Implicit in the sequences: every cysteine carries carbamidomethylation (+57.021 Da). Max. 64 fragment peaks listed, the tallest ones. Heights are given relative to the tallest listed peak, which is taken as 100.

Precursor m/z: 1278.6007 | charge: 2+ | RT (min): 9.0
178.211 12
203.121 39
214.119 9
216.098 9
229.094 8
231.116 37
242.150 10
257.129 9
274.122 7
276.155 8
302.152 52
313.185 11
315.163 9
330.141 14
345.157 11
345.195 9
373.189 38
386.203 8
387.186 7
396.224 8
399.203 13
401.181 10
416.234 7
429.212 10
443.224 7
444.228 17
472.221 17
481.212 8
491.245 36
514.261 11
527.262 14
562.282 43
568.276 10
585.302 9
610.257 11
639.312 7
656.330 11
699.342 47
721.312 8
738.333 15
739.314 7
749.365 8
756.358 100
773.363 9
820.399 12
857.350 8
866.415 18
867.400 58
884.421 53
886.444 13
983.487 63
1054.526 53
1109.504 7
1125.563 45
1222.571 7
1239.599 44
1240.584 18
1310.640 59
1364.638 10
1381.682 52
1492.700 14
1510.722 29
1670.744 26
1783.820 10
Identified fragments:
203.121: a2
214.119: internal AAA
216.098: internal TN
229.094: internal NN
231.116: b2
242.150: internal VAA
274.122: internal LC
276.155: y2
302.152: b3
313.185: internal VAAA
315.163: internal AAAT
330.141: internal TNN
345.195: a4
373.189: b4
386.203: y3-H2O
387.186: y3-NH3
401.181: internal ATNN
416.234: a5
443.224: internal TNNL
444.228: b5
491.245: y4
527.262: b6-H2O
562.282: y5
699.342: y6
756.358: y7
773.363: b8
866.415: y8-H2O
867.400: y8-NH3
884.421: y8
886.444: b9
983.487: y9
1054.526: y10
1125.563: y11
1222.571: y12-NH3
1239.599: y12
1310.640: y13
1381.682: y14
1492.700: y15-H2O
1510.722: y15
1670.744: y16
1783.820: y17
Likeliest peptide: MVAAATNNLCEAANAAVQGHASQEK
ID confidence: firm
Not ruled out: none in contention
Modifications: only the fixed ones
Elemental formula: C103H170N34O38S2
Mass error: +0.5 ppm
Share of listed intensity explained: 82%
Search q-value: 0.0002
Neutral mass: 2555.187 Da
Order not fixed by the main ion series: M1-V2, T6-N8, S22-Q23, E24-K25

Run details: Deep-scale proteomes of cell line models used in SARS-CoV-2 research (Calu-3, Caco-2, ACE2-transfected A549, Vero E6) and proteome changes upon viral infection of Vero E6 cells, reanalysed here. Proteolysis was carried out with trypsin. Recorded on Orbitrap Fusion Lumos.